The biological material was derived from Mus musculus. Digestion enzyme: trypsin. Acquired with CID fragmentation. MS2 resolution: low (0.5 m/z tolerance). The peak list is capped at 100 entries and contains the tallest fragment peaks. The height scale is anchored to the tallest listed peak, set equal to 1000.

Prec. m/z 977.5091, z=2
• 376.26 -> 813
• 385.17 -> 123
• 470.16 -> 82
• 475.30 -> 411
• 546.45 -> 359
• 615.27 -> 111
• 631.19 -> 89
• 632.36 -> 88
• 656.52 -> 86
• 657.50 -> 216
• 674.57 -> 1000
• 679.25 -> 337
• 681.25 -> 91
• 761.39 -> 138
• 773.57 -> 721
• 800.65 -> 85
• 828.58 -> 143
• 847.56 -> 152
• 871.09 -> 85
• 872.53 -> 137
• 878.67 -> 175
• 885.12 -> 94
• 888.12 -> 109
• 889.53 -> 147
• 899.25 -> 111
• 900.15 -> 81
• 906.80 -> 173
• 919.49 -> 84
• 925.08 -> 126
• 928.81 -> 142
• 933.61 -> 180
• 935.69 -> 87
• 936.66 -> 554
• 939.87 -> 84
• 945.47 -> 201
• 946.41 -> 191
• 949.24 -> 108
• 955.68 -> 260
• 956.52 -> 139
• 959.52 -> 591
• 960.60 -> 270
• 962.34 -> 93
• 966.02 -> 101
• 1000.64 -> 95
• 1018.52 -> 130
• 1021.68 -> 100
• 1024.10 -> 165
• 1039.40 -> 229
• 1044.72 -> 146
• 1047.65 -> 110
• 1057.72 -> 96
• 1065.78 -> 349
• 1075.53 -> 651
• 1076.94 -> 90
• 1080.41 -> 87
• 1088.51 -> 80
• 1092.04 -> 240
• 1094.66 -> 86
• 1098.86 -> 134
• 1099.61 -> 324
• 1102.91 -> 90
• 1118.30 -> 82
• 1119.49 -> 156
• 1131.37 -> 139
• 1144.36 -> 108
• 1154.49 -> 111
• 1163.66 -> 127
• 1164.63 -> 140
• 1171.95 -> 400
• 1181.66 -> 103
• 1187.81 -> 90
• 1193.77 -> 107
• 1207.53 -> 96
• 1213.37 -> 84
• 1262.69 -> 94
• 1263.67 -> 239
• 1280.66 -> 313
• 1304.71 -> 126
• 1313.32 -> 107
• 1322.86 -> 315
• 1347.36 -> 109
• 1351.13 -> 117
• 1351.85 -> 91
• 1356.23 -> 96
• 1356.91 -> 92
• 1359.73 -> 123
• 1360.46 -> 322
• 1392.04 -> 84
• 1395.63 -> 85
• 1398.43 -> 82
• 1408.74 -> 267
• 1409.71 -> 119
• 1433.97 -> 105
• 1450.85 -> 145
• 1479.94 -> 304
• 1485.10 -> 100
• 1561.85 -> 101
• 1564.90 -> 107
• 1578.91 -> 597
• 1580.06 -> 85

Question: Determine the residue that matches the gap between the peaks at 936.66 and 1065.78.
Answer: The spacing of 129.12 matches glutamate (E), whose residue mass is 129.04.

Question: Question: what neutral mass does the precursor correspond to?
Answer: The calculation (m/z − 1.00728) × 2 returns 1953.004 Da.

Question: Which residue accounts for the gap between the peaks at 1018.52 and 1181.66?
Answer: It works out to 163.14, which fits tyrosine (Y) (residue mass 163.06).

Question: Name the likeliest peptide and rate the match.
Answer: FLENQEQEYVQAVK(tmt)
Confidence in the match: very strong, 99%
Other possibilities: -

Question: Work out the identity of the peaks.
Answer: 376.26 y1; 475.30 y2; 546.45 y3; 674.57 y4; 773.57 y5; 936.66 y6; 1065.78 y7; 1193.77 y8; 1322.86 y9; 1450.85 y10; 1564.90 y11; 847.56 y12²⁺; 632.36 b5; 761.39 b6; 889.53 b7; 1018.52 b8; 1181.66 b9; 1280.66 b10; 1408.74 b11; 1578.91 b13; 656.52 y4-H2O; 657.50 y4-NH3; 1047.65 y7-H2O; 615.27 b5-NH3; 1163.66 b9-H2O; 1262.69 b10-H2O; 1263.67 b10-NH3; 1561.85 b13-NH3; 1409.71 b11 isotope; 1580.06 b13 isotope

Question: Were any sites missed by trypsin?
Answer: Count: 0.

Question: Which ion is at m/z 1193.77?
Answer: The ion y8 accounts for m/z 1193.77: the last 8 residues (QEYVQAVK), charge 1+.